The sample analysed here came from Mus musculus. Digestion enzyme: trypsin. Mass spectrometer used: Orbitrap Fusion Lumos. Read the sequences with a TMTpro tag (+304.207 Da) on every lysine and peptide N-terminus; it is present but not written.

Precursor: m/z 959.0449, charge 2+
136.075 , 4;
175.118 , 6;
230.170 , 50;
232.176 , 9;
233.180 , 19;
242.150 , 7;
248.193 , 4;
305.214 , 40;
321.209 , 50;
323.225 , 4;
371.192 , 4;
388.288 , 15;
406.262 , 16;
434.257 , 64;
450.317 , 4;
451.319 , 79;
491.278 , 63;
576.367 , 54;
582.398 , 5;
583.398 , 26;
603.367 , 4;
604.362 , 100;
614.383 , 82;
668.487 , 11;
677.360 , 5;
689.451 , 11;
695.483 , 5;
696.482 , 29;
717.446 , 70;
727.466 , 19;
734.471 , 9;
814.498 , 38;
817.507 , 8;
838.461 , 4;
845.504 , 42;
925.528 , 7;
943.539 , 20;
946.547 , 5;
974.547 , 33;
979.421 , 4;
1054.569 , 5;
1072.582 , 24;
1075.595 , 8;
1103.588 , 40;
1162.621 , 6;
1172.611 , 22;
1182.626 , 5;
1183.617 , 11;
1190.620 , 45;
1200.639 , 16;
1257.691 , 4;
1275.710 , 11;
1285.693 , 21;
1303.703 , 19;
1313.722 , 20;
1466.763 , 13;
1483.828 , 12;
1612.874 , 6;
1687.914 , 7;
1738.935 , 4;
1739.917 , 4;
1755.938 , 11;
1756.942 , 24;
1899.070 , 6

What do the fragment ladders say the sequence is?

Precursor at m/z 959.0449 and 2+, hence neutral mass 1916.075 Da.

With water plus a proton (19.018) as the starting point, the y ladder from the C-terminus reads:
y1 451.319: +432.301 = K(+304.21)
y2 614.383: +163.064 = Y
y3 727.466: +113.083 = L/I
y4 814.498: +87.032 = S
y5 943.539: +129.041 = E
y6 1072.582: +129.043 = E
y7 1200.639: +128.057 = Q
y8 1313.722: +113.083 = L/I
y10 1483.828: +170.106 = tentatively A + V, or G + L/I, order unknown
MH+ exceeds the last y ion by 433.25, corresponding to E with the terminal +304.21

Series: b; read from: N-terminus; start: a proton (1.007):
b1 434.257: +433.250 = E with the terminal +304.21
b2 491.278: +57.021 = G
b3 604.362: +113.084 = L/I
b4 717.446: +113.084 = L/I
b5 845.504: +128.058 = Q
b6 974.547: +129.043 = E
b7 1103.588: +129.041 = E
b8 1190.620: +87.032 = S
b9 1303.703: +113.083 = L/I
b10 1466.763: +163.060 = Y
The whole peptide (MH+ - H2O) lies 432.31 above the last b ion, matching K(+304.21)

The peptide in the match is EGILQEESIYK, at 1916.075 Da by calculation. The masses do not tell L from I, so that choice is not read from the ladders.

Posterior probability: 0.99
What each peak is: 136.08 [imm(Y)]; 242.15 [int(LQ)]; 305.21 [intact tag]; 371.19 [int(LQE)]; 406.26 [a1]; 434.26 [b1]; 451.32 [y1]; 491.28 [b2]; 576.37 [a3]; 604.36 [b3]; 614.38 [y2]; 689.45 [a4]; 717.45 [b4]; 727.47 [y3]; 814.50 [y4]; 817.51 [a5]; 845.50 [b5]; 925.53 [y5-H2O]; 943.54 [y5]; 946.55 [a6]; 974.55 [b6]; 1054.57 [y6-H2O]; 1072.58 [y6]; 1075.60 [a7]; 1103.59 [b7]; 1162.62 [a8]; 1172.61 [b8-H2O]; 1182.63 [y7-H2O]; 1183.62 [y7-NH3]; 1190.62 [b8]; 1200.64 [y7]; 1275.71 [a9]; 1285.69 [b9-H2O]; 1303.70 [b9]; 1313.72 [y8]; 1466.76 [b10]; 1483.83 [y10]